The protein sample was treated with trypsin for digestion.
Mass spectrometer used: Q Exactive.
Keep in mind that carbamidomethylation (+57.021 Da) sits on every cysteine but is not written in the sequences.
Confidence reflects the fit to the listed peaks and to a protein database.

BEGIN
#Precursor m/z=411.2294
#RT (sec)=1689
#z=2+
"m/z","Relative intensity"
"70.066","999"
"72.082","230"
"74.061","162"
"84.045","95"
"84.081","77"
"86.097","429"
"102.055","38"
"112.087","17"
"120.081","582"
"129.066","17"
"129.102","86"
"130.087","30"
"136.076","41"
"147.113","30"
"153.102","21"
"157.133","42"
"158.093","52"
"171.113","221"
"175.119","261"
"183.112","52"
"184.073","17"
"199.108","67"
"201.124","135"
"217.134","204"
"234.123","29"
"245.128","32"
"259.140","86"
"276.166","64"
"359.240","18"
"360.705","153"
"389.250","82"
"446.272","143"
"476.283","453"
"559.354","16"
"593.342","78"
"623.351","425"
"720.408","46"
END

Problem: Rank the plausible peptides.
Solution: TPFSLTR
Certainty: 99%
Other possibilities: -

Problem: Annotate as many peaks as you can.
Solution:
mz,ion
175.119,y(1)
276.166,y(2)
389.250,y(3)
476.283,y(4)
623.351,y(5)
720.408,y(6)
360.705,y(6) 2+
199.108,b(2)
158.093,y(1)-NH3
259.140,y(2)-NH3
74.061,a(1)
171.113,a(2)
183.112,int(SL-H2O)
201.124,int(SL)
217.134,int(PF-CO)
245.128,int(PF)
70.066,imm(P)
86.097,imm(L/I)
112.087,imm(R-NH3)
120.081,imm(F)

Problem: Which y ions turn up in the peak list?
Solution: y1, y2, y3, y4, y5 and y6.